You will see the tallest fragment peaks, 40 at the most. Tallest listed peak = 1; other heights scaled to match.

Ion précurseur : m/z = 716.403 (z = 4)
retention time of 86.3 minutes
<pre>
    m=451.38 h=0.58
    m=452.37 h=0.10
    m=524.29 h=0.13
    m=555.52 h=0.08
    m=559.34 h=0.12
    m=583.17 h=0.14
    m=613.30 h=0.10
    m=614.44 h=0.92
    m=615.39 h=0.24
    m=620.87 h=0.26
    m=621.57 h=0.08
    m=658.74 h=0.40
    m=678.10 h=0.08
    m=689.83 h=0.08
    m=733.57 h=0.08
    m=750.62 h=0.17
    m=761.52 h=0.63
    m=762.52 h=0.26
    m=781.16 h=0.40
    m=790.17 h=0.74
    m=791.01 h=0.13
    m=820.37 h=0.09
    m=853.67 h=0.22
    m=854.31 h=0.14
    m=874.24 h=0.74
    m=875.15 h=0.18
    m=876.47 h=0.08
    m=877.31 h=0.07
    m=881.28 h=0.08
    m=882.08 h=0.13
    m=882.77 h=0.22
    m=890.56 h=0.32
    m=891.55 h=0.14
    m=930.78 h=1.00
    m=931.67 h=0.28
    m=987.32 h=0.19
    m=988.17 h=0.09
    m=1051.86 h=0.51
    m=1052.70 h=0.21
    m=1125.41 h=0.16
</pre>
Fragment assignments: {"y1": 451.38, "y2": 614.44, "y3": 761.52, "y4": 890.56, "b9 2+": 689.83, "b10 2+": 733.57, "b11 2+": 790.17, "b14 2+": 930.78, "b15 2+": 987.32, "b16 2+": 1051.86, "b17 2+": 1125.41, "b11-H2O 2+": 781.16, "y12 2+ or b13 2+": 874.24, "y1 isotope": 452.37, "y2 isotope": 615.39, "y3 isotope": 762.52, "y4 isotope": 891.55}
Ranked matches:
1. [iTRAQ8plex]-LRIGDQEFDSLPALLEFYK[iTRAQ8plex] - 99%
Intensity explained: 67%; Bonds covered: 8 of 18; Protein match: Adapter molecule crk (Crk, Q63768); Location: 87-105; Neutral mass: 2861.583 Da; Residues whose order the peaks leave open: L1-D9, P12-L14

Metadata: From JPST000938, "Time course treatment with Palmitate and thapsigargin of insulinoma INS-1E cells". Derived from Rattus rattus. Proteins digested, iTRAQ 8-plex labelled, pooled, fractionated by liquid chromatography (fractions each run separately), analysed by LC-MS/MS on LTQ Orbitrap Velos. Sample conditions: material: INS-1E insulinoma cells; strain: INS-1E. The peptides come from proteins digested with trypsin. Tandem mass spectra were obtained on LTQ Orbitrap Velos by means of CID fragmentation. Low-resolution MS/MS; allow 0.5 m/z on fragment masses.